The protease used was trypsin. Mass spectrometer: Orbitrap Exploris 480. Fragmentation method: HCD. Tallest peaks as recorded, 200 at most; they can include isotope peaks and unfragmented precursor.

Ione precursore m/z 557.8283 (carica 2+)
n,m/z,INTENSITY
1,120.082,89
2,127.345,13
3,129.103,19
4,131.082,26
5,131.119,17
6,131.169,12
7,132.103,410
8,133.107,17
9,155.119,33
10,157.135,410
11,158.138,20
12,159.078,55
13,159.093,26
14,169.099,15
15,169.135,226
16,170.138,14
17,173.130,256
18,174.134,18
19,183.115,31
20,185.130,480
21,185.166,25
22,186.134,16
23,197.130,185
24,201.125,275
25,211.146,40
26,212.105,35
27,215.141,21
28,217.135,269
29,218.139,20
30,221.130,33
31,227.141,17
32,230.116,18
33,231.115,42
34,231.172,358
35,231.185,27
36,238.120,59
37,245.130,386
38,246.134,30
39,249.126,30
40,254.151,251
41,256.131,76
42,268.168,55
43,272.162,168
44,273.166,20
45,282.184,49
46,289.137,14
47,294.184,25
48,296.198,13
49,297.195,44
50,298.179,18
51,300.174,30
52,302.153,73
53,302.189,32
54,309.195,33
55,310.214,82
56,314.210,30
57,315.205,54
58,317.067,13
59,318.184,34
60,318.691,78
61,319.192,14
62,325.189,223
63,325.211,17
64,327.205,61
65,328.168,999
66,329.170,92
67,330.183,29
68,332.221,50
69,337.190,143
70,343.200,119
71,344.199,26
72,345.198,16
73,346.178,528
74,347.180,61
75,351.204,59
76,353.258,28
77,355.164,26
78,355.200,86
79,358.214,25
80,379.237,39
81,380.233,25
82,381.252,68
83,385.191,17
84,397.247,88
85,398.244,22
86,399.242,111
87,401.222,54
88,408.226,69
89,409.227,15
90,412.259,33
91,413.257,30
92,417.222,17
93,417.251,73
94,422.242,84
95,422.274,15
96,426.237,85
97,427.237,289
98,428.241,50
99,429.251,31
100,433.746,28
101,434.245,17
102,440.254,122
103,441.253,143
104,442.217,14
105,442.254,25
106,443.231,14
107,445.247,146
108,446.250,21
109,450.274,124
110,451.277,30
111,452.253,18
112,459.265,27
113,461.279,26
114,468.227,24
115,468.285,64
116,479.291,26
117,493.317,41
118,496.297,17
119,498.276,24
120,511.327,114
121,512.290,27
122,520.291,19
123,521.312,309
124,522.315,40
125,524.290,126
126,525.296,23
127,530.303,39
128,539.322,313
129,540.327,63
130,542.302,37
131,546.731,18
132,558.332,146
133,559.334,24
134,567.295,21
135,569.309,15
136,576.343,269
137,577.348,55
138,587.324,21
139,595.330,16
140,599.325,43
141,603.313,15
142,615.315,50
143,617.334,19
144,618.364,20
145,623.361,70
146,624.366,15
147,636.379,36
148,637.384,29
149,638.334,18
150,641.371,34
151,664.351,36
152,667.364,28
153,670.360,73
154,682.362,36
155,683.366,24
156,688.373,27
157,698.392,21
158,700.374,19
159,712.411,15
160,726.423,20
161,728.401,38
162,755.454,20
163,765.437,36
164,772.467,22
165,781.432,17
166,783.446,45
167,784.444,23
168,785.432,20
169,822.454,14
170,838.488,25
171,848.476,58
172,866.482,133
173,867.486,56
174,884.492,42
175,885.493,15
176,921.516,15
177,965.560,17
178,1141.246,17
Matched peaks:
132.10  y1
231.17  y2
332.22  y3
479.29  y4
576.34  y5
772.47  y7
185.13  b2
272.16  b3
343.20  b4
440.25  b5
539.32  b6
636.38  b7
783.45  b8
884.49  b9
314.21  y3-H2O
461.28  y4-H2O
254.15  b3-H2O
325.19  b4-H2O
422.24  b5-H2O
521.31  b6-H2O
618.36  b7-H2O
765.44  b8-H2O
866.48  b9-H2O
965.56  b10-H2O
157.14  a2
315.21  a4
412.26  a5
511.33  a6
755.45  a8
212.11  internal-ASA-H2O
230.12  internal-ASA
238.12  internal-SAP-H2O
256.13  internal-SAP
268.17  internal-APV
294.18  internal-PVP
328.17  internal-PFT-H2O
344.20  internal-VPF
346.18  internal-PFT
355.20  internal-SAPV
441.25  internal-PVPF
445.25  internal-VPFT
542.30  internal-PVPFT
641.37  internal-PVPFTV
120.08  Imm-F
133.11  y1 iso1
158.14  a2 iso1
186.13  b2 iso1
273.17  b3 iso1
329.17  internal-PFT-H2O iso1
347.18  internal-PFT iso1
442.25  internal-PVPF iso1
446.25  internal-VPFT iso1
522.32  b6-H2O iso1
540.33  b6 iso1
577.35  y5 iso1
637.38  b7 iso1
784.44  b8 iso1
867.49  b9-H2O iso1
885.49  b9 iso1
Peptide call: LASAPVPFTVL
Estimated confidence: firm
Modified residues: none
Chemical formula: C54H87N11O14
Theoretical neutral mass: 1113.6434 Da
Error: -1.2 ppm
Matched intensity: 55%